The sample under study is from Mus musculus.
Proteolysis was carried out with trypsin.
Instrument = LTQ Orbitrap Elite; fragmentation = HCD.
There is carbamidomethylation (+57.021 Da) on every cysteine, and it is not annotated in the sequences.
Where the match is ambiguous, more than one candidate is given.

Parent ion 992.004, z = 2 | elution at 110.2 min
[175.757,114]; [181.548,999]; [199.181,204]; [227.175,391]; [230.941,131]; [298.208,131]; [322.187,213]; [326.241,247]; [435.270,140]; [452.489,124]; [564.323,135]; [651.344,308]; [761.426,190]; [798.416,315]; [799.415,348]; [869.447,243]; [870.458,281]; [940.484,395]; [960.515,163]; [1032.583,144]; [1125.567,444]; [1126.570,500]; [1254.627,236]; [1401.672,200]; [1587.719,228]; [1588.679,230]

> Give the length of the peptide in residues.
The peptide has 18 residues.

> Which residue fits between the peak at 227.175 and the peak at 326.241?
A gap of 99.066 fits valine (V), residue mass 99.068.

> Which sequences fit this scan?
IIVADAM[Oxidation]QGQAAFSELFR
Confidence: near certain, 99%
Could also be: none in contention

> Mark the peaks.
322.187 y2, 435.270 y3, 651.344 y5, 798.416 y6, 869.447 y7, 940.484 y8, 1125.567 y10, 227.175 b2, 326.241 b3, 1401.672 b14-H2O, 199.181 a2, 1126.570 y10 M+1

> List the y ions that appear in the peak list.
y2, y3, y5, y6, y7, y8 and y10.

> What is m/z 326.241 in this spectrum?
m/z 326.241 corresponds to b3, i.e. the first 3 residues (IIV), charge 1+.